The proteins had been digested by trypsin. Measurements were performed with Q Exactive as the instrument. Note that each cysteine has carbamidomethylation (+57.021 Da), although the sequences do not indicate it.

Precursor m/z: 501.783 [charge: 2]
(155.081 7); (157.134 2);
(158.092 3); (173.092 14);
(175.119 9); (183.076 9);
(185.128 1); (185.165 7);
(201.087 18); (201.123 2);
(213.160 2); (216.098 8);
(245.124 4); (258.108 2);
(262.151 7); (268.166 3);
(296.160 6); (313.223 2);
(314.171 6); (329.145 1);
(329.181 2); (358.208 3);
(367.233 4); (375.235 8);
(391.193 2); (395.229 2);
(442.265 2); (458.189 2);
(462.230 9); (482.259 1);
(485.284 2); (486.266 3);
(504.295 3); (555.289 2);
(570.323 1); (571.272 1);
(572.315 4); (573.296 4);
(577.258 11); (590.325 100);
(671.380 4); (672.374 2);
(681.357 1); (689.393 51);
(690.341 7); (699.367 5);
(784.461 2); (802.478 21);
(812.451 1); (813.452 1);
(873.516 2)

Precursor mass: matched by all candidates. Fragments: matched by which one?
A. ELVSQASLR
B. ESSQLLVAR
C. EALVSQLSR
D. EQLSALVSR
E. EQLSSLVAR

Answer C: EALVSQLSR. Compare the matched b and y ions: 3 for A, 2 for B, 9 for C, 4 for D and 3 for E.

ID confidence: secure
Fragment annotation: 590.325 y(5)+, 689.393 y(6)+, 802.478 y(7)+, 201.087 b(2)+, 173.092 a(2)+, 175.119 y(1)+, 183.076 b(2)-H2O+, 216.098 internal SQ, 375.235 y(3)+, 262.151 y(2)+, 185.165 internal LV-CO, 314.171 b(3)+, 296.160 b(3)-H2O+, 671.380 y(6)-H2O+, 572.315 y(5)-H2O+, 573.296 y(5)-NH3+, 245.124 y(2)-NH3+, 358.208 y(3)-NH3+, 158.092 y(1)-NH3+, 486.266 y(4)-NH3+, 485.284 y(4)-H2O+, 329.181 internal SQL, 873.516 y(8)+, 672.374 y(6)-NH3+, 395.229 b(4)-H2O+, 784.461 y(7)-H2O+, 201.123 internal LS, 213.160 internal LV, 157.134 internal AL-CO, 185.128 internal AL, 482.259 b(5)-H2O+